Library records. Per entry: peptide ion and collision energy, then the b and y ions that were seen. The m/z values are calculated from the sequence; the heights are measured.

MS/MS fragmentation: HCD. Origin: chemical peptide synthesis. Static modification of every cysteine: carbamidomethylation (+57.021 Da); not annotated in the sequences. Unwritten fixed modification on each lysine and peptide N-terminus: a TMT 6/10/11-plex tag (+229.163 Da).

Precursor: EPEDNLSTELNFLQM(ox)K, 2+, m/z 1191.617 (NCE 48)
359.213|100 "b1"
376.276|28 "y1"
456.266|7 "b2"
585.308|10 "b3"
700.335|33 "b4"
814.378|19 "b5"
899.466|5 "y13^2"
927.462|4 "b6"
1014.494|3 "b7"
1115.542|2 "b8"
1244.584|2 "b9"

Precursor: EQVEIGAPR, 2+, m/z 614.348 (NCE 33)
175.119|74 "y1"
272.172|71 "y2"
343.209|16 "y3"
359.213|100 "b1"
400.230|29 "y4"
487.271|48 "b2"
513.314|97 "y5"
586.340|32 "b3"
642.357|13 "y6"
715.382|65 "b4"
741.425|13 "y7"
828.466|16 "b5"
869.484|16 "y8"
885.488|19 "b6"

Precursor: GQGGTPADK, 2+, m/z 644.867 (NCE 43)
287.192|19 "b1"
376.276|100 "y1"
415.250|30 "b2"
472.272|10 "b3"
491.303|14 "y2"
529.293|30 "b4"
630.341|45 "b5"
659.393|73 "y4"
798.431|9 "b7"
817.462|9 "y6"
874.483|9 "y7"
913.458|40 "b8"

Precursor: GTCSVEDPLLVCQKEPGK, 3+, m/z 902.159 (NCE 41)
287.192|15 "b1"
376.276|23 "y1"
388.239|15 "b2"
433.297|10 "y2"
508.829|3 "y5^2"
530.350|100 "y3"
548.270|18 "b3"
572.858|2 "y6^2"
635.302|38 "b4"
652.873|6 "y7^2"
659.393|18 "y4"
702.408|6 "y8^2"
734.370|26 "b5"
758.950|4 "y9^2"
863.413|22 "b6"
864.018|14 "y11^2"
978.440|88 "b7"
1016.650|4 "y5"
1075.493|4 "b8"
1144.709|2 "y6"
1188.577|10 "b9"
1301.661|4 "b10"
1304.740|6 "y7"
1400.729|2 "b11"
1403.808|2 "y8"

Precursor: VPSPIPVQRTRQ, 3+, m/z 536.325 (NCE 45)
147.076|2 "y1"
303.178|3 "y2"
329.239|50 "b1"
344.696|1 "y5^2"
404.225|7 "y3"
426.291|3 "b2"
442.757|17 "y7^2"
499.299|3 "y8^2"
513.323|100 "b3"
547.825|14 "y9^2"
560.326|1 "y4"
591.341|8 "y10^2"
639.867|31 "y11^2"
688.385|1 "y5"
723.460|5 "b5"
787.453|2 "y6"
884.506|18 "y7"
1094.643|4 "y9"
1181.675|2 "y10"

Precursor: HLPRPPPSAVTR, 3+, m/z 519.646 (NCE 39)
175.119|39 "y1"
240.660|4 "b2^2"
276.167|3 "y2"
315.682|5 "y6^2"
364.208|24 "y7^2"
367.229|100 "b1"
375.235|2 "y3"
412.735|17 "y8^2"
415.764|3 "b5^2"
446.272|4 "y4"
480.313|51 "b2"
533.304|6 "y5"
539.312|15 "y10^2"
556.332|12 "b8^2"
577.366|4 "b3"
591.851|33 "b9^2"
595.854|15 "y11^2"
630.357|33 "y6"
641.385|17 "b10^2"
691.909|12 "b11^2"
727.410|27 "y7"
733.467|4 "b4"
824.462|71 "y8"
1182.694|2 "b9"

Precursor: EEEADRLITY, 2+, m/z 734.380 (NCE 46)
182.081|23 "y1"
283.129|15 "y2"
359.213|76 "b1"
480.235|23 "b6^2"
488.255|65 "b2"
617.298|100 "b3"
665.398|26 "y5"
688.335|42 "b4"
803.362|95 "b5"
851.462|7 "y7"
980.505|5 "y8"
1109.547|6 "y9"

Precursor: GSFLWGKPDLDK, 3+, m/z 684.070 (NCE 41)
287.192|16 "b1"
374.224|30 "b2"
376.276|100 "y1"
491.303|18 "y2"
521.292|64 "b3"
587.366|5 "y6^2"
604.387|64 "y3"
615.877|12 "y7^2"
617.871|31 "b7^2"
634.376|66 "b4"
708.916|9 "y8^2"
719.414|9 "y4"
723.911|44 "b9^2"
765.458|5 "y9^2"
816.466|90 "y5"
820.456|25 "b5"
837.966|15 "b11^2"
838.992|5 "y10^2"
877.477|20 "b6"
882.508|3 "y11^2"
1173.724|2 "y6"
1230.746|6 "y7"
1234.735|3 "b7"